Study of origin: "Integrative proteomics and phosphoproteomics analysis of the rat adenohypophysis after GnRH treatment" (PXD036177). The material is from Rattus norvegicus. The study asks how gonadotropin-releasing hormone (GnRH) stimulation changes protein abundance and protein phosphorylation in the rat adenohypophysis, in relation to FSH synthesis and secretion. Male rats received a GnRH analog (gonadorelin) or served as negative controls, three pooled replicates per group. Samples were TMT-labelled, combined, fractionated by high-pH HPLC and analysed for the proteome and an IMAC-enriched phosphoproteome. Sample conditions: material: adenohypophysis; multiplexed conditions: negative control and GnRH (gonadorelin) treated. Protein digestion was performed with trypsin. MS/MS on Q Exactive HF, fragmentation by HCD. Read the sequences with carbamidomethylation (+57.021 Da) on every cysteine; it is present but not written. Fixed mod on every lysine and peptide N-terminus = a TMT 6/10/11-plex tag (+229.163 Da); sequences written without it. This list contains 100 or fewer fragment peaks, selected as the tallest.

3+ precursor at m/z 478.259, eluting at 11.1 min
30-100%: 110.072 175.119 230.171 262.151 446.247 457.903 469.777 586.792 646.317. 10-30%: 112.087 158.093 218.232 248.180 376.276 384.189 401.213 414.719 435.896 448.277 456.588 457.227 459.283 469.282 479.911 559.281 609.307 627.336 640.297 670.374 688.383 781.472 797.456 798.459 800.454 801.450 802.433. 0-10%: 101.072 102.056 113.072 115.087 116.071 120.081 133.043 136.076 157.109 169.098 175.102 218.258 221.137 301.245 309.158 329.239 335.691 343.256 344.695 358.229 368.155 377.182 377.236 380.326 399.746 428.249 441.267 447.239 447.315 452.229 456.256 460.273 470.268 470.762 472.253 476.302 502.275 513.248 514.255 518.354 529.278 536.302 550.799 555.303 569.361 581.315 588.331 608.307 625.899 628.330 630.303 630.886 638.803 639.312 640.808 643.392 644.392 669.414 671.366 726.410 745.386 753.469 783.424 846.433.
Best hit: QTQTVSSAPER [0.99]
Molecular formula: C56[13C]4H102N17[15N]O22
Cleavages seen: 8 of 10
Protein: A-kinase anchoring protein 9 (Akap9, A0A0G2K548)
Organism: Rattus norvegicus
Precursor neutral mass: 1431.755 Da
Annotated peaks: 101.072 = immonium Q, 102.056 = immonium E, 112.087 = immonium R-NH3, 157.109 = y(1)-H2O, 158.093 = y(1)-NH3, 175.119 = y(1), 230.171 = whole tag, 358.229 = b(1), 384.189 = y(3)-NH3, 401.213 = y(3), 414.719 = y(8)-H2O++, 441.267 = b(2)-H2O, 472.253 = y(4), 559.281 = y(5), 646.317 = y(6), 670.374 = b(4)-H2O, 688.383 = b(4), 745.386 = y(7), 846.433 = y(8)